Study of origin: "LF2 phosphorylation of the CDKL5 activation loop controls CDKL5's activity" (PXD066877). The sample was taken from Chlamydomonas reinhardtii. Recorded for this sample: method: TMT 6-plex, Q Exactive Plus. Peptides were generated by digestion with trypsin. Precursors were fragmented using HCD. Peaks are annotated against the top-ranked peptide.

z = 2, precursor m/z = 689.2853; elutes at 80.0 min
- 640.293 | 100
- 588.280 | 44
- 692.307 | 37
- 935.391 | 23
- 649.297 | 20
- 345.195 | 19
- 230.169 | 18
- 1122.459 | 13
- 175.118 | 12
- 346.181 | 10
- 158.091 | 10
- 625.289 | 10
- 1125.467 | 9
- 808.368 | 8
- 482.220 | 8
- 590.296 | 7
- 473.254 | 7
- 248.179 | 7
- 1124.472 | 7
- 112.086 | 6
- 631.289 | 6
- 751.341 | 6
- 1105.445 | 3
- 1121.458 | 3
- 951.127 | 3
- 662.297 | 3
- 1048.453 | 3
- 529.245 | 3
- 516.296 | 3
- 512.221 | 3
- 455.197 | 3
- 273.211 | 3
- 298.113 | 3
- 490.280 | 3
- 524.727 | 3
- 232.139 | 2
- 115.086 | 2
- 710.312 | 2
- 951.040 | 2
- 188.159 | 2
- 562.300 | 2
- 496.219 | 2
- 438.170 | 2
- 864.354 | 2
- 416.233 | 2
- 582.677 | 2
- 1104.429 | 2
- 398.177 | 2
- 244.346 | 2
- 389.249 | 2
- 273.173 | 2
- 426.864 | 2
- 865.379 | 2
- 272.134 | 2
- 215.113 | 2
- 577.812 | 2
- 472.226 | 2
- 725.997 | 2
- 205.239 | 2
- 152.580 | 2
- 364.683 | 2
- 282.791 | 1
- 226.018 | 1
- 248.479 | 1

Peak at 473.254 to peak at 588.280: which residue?
The gap is 115.026, which matches aspartate (D), residue mass 115.027.

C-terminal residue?
Arginine [R].

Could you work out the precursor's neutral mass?
First m/z − 1.00728, then × 2: 1376.556 Da.

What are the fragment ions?
112.086: imm(R-NH3), 158.091: y1-NH3, 175.118: y1, 215.113: y2-NH3, 230.169: cleaved tag, 232.139: y2, 272.134: y3-NH3, 345.195: b1, 346.181: y4, 416.233: b2, 472.226: y6-H3PO4, 473.254: b3, 529.245: y7-H3PO4, 588.280: b4, 640.293: parent-H3PO4^2+, 692.307: y8-H3PO4, 751.341: b5, 808.368: b6, 864.354: y10-H3PO4, 865.379: b7, 935.391: y11-H3PO4, 1048.453: b10-H3PO4

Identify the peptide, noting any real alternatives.
[TMT6plex]-DAGDYGGS[Phospho]GGGR
Posterior probability: 0.99

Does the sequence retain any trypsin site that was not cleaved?
Missed cleavages: none.